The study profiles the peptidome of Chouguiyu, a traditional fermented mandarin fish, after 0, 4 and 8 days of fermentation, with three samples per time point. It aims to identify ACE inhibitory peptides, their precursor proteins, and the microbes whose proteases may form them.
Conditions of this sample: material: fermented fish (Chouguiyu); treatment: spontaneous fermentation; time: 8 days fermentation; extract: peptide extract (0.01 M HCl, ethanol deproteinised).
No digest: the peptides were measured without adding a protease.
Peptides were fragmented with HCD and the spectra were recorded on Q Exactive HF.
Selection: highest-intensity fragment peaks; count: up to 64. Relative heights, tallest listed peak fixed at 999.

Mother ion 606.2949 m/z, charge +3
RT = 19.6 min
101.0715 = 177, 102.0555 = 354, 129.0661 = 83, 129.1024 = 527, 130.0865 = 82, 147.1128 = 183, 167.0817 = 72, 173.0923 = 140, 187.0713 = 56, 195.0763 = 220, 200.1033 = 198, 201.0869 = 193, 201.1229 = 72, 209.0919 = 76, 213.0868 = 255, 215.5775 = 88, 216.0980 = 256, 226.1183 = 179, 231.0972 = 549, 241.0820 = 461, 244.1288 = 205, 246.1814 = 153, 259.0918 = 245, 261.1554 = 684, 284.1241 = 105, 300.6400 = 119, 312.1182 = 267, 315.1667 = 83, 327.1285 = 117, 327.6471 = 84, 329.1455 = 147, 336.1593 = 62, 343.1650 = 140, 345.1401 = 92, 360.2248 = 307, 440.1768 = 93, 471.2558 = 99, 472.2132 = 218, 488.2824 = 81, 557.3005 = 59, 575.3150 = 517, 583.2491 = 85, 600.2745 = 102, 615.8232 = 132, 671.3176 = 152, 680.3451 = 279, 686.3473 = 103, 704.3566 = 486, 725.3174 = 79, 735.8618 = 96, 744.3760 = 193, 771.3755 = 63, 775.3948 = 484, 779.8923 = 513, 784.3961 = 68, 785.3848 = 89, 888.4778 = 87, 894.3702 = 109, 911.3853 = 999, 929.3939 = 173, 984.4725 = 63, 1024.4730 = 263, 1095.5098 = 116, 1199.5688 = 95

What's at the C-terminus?
K (lysine).

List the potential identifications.
EEAQERADIAESQVNK - 99%

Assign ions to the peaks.
b8-H2O at 911.3853 | y2 at 261.1554 | a2 at 231.0972 | y1-H2O at 129.1024 | y5 at 575.3150 | y14^2+ at 779.8923 | y6 at 704.3566 | y7 at 775.3948 | b2-H2O at 241.0820 | a1 at 102.0555 | y3 at 360.2248 | y12^2+ at 680.3451 | b3-H2O at 312.1182 | b9-H2O at 1024.4730 | internal-SQ at 216.0980 | b2 at 259.0918 | internal-ERAD at 472.2132 | y2-NH3 at 244.1288 | internal-AQ at 200.1033 | y13^2+ at 744.3760 | internal-EA at 201.0869 | y1 at 147.1128 | Imm-Q at 101.0715 | b8 at 929.3939 | internal-EAQ at 329.1455 | internal-EA-CO at 173.0923 | y11^2+ at 615.8232 | internal-ESQ-H2O at 327.1285 | b10-H2O at 1095.5098 | y6-H2O at 686.3473 | y4-NH3 at 471.2558 | y13-NH3^2+ at 735.8618 | b4-H2O at 440.1768 | internal-ESQ at 345.1401 | y8 at 888.4778 | internal-SQV at 315.1667 | y1-NH3 at 130.0865 | y4 at 488.2824 | b6-H2O at 725.3174 | y14-NH3^2+ at 771.3755 | y5-H2O at 557.3005 | internal-AD at 187.0713

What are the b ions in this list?
b2 and b8.

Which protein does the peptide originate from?
Fast skeletal muscle myosin heavy chain isoform 2 (G0YU49), residues 1907 to 1922 (not unique: other genes encoding it, 3).

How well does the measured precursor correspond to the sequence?
Using the theoretical m/z of 606.2939, one obtains an error of +1.6 ppm.

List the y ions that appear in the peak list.
y1, y2, y3, y4, y5, y6, y7, y8, y11, y12, y13 and y14.